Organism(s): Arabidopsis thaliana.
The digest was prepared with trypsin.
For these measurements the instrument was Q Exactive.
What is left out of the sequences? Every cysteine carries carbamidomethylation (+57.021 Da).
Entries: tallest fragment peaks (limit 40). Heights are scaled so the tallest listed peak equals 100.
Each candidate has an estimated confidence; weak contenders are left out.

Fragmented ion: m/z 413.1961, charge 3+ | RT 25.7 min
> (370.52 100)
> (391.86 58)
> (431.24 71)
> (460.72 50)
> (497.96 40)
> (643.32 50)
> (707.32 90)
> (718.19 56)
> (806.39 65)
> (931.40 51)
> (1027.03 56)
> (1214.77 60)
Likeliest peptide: GM[Oxidation]LNVM[Oxidation]EHFK, probability 0.90
Share of listed intensity explained: 51%
Bonds covered: 4 of 9
Precursor neutral mass: 1236.566 Da
Order taken from the database: G1-L3, M6-E7, H8-K10
Annotation: {"391.86": "p-CH4SO 3+", "431.24": "y3", "460.72": "y7 2+", "643.32": "y5-CH4SO", "707.32": "y5", "806.39": "y6"}